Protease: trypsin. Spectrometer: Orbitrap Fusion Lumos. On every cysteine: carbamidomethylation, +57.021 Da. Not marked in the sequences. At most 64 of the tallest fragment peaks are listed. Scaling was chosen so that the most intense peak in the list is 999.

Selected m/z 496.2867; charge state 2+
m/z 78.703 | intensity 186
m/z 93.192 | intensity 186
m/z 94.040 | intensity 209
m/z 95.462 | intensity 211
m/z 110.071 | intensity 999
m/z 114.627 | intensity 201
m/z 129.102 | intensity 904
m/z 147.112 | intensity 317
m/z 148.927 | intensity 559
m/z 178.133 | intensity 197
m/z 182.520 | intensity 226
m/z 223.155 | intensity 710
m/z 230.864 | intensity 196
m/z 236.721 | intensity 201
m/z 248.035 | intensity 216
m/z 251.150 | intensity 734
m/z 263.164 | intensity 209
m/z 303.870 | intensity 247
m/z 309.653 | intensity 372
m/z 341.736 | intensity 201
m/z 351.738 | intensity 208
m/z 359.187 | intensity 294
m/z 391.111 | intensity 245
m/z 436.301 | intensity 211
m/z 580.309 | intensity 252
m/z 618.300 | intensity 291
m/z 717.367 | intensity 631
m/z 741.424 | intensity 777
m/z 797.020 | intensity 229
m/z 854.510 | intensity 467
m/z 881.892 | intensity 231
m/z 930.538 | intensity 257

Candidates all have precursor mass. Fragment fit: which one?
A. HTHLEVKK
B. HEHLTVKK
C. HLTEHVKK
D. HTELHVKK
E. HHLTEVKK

Best fit: C
Series b and y, matched ions: 6 for A, 6 for B, 8 for C, 6 for D and 6 for E.

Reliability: almost certain
Peak identities:
110.071 → imm. H
129.102 → y1-H2O
147.112 → y1
223.155 → a2
251.150 → b2
309.653 → b5++
359.187 → b6++
618.300 → b5
717.367 → b6
741.424 → y6
854.510 → y7